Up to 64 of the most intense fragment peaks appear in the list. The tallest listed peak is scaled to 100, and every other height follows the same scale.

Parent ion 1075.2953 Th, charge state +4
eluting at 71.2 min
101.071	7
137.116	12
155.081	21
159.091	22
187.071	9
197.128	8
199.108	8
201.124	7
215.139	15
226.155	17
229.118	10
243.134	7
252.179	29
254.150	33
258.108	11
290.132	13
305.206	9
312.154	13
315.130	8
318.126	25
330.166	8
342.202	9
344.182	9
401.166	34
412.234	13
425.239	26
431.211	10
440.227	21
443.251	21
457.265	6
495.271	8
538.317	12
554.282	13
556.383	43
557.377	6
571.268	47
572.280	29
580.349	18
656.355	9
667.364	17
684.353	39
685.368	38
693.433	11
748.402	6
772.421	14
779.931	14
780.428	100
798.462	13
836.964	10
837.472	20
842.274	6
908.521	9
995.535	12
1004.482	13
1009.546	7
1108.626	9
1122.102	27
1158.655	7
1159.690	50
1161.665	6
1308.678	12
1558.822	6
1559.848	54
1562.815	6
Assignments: [(252.179, "y2 +PK(+8)"), (556.383, "y5 +PAK(+8)"), (693.433, "y6 +H"), (1159.690, "y11"), (580.349, "y11++"), (1559.848, "y15"), (780.428, "y15++"), (836.964, "y16++ +I"), (995.535, "y18++ +WM"), (1122.102, "y21++ +PGV"), (748.402, "y21+++"), (229.118, "b2 +LD"), (342.202, "b3 +L"), (443.251, "b4 +T"), (798.462, "b7 +LEI"), (137.116, "y1-H2O"), (425.239, "b4-H2O"), (667.364, "b6-H2O"), (1009.546, "b9-H2O"), (1108.626, "b10-H2O"), (201.124, "a2"), (155.081, "int PG"), (187.071, "int GE"), (197.128, "int LT-H2O"), (199.108, "int PT"), (215.139, "int LT"), (243.134, "int LE"), (254.150, "int PGV"), (258.108, "int EQ"), (290.132, "int WM-CO"), (305.206, "int PAK(+8)"), (312.154, "int DLT-H2O"), (315.130, "int GEQ"), (318.126, "int WM"), (330.166, "int DLT"), (344.182, "int TLE"), (401.166, "int PTSD"), (431.211, "int WMI"), (440.227, "int PGVW"), (457.265, "int LTLE"), (571.268, "int PGVWM"), (684.353, "int PGVWMI"), (101.071, "imm Q"), (159.091, "imm W")]
Best match: LDLTLEIQTVGEQENGDEAPGVWMIPTSDPAANLHPAK(+8)PK(+8) [good]
Modifications: a heavy SILAC label on K38 and a heavy SILAC label on K40 | Elemental formula: C176[13C]12H297N45[15N]4O63S | Monoisotopic mass: 4297.1548 Da | Matched intensity: 77% | Backbone bonds with an ion: 12 of 39 | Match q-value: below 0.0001 | Organism: Homo sapiens | Precursor neutral mass: 4297.152 Da | Order not shown by the fragments: L1-D2, L5-I7, Q8-A19, P20-V22, W23-M24, P26-D29, P30-L34, P36-K38, P39-K40

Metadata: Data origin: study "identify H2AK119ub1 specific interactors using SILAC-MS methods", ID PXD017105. The sample material stems from Homo sapiens. Conditions of this sample: strain: HEK293T; material: nuclear extract pull-down; extract: mononucleosome pull-down, in-gel digest; bait: H2AK119ub1 mononucleosome and unmodified H2A mononucleosome mixed. The proteins had been digested by trypsin. The measurements used Q Exactive as the mass spectrometer and HCD for fragmentation.